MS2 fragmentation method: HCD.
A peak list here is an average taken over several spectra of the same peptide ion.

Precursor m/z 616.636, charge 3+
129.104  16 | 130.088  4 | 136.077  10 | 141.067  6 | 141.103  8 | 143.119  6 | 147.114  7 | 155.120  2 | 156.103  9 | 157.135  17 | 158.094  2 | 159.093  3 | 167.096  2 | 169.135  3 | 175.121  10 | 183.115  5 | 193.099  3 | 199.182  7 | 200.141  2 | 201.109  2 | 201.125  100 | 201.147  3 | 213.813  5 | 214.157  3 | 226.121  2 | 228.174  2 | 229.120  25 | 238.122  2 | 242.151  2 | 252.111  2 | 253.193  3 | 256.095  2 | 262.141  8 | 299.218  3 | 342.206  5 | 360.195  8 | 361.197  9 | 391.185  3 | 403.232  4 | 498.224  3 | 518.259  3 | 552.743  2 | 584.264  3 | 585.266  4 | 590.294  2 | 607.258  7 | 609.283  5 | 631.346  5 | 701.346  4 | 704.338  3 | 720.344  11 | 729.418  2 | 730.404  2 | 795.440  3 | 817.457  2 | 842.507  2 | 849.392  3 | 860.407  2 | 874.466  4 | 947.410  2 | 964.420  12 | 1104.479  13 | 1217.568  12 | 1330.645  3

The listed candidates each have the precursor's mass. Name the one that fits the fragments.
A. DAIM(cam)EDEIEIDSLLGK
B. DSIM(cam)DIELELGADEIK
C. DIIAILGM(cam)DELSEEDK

Candidate C: DIIAILGM(cam)DELSEEDK. Matched b and y ions: 2 for A, 2 for B and 9 for C.

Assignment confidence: firm
Fragment ions: 201.125 [a(2)], 229.120 [b(2)], 129.104 [y(1)-H2O], 964.420 [y(8)], 720.344 [y(6)], 262.141 [y(2)], 147.114 [y(1)], 607.258 [y(5)], 342.206 [b(3)], 130.088 [y(1)-NH3], 849.392 [y(7)], 391.185 [y(3)]